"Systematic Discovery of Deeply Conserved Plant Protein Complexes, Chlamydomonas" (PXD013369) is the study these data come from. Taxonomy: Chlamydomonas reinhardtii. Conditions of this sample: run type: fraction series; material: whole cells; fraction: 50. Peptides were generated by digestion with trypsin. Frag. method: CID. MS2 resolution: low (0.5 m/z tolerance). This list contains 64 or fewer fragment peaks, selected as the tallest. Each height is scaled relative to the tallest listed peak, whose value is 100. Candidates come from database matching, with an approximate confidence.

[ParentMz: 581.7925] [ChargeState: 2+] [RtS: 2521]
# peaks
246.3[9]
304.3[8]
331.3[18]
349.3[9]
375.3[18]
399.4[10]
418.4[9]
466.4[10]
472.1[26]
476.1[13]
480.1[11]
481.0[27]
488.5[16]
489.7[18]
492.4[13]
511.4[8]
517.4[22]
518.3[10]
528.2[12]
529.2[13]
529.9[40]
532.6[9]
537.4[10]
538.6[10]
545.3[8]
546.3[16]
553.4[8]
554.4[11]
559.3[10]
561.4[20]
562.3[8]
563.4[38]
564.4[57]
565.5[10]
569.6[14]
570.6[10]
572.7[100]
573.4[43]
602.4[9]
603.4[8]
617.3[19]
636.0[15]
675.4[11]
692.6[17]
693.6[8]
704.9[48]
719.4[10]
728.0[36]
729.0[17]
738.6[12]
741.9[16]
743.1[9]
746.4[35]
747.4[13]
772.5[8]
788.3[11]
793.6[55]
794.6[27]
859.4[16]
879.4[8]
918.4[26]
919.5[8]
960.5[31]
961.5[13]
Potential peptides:
1. AMTLEELEAR: high
Modified residues: none | Elemental formula: C48H83N13O18S | Precursor mass error: +0.4 ppm | Explained intensity: 26% | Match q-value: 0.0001 | Source protein: Uncharacterized protein (CHLRE_06g278203v5, A0A2K3DP46) | Position in protein: 214-223 | Organism: Chlamydomonas reinhardtii | Stretches of unproven order: A1-M2, E8-R10
Ions assigned:
- 572.7: precursor-18^2+
- 746.4: y6
- 960.5: y8
- 617.3: y5
- 375.3: y3
- 859.4: y7
- 546.3: b5
- 747.4: y6 iso1
- 961.5: y8 iso1
- 528.2: b5-18
- 675.4: b6
- 788.3: b7
- 304.3: b3